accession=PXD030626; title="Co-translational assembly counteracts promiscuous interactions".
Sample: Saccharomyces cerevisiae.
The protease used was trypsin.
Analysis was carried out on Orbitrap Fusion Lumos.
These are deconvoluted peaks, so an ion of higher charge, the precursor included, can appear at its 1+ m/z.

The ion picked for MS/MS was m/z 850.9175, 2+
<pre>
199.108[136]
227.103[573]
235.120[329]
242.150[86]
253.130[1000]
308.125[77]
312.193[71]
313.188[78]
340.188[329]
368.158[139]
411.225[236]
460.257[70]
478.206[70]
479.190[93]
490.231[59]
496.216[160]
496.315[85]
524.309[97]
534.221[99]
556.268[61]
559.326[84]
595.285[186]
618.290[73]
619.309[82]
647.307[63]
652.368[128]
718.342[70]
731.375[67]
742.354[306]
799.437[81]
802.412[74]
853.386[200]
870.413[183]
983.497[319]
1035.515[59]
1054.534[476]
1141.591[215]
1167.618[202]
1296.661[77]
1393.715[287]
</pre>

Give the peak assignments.
253.130	y2 +PH
368.158	y3 +D
496.216	y4 +Q
595.285	y5 +V
742.354	y6 +F
870.413	y7 +Q
983.497	y8 +L
1054.534	y9 +A
1167.618	y10 +I
1296.661	y11 +E
1393.715	y12 +P
308.125	b3 +SGY
534.221	b5 +PE
647.307	b6 +I
718.342	b7 +A
235.120	y2-H2O
478.206	y4-H2O
479.190	y4-NH3
853.386	y7-NH3
619.309	a6
199.108	internal-PE-CO
227.103	internal-PE
242.150	internal-LQ
313.188	internal-ALQ
340.188	internal-PEI
411.225	internal-PEIA
460.257	internal-ALQF
490.231	internal-FVQD
524.309	internal-PEIAL
652.368	internal-PEIALQ

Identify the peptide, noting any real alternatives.
SGYPEIALQFVQDPH
Reliability: confident

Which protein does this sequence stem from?
Coatomer subunit alpha (COP1, P53622), residues 636 to 650.

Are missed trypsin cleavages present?
Count: 0.

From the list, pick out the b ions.
b3, b5, b6 and b7.

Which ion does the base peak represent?
m/z 253.130 is identified as y2, representing the last 2 residues (PH), charge 1+.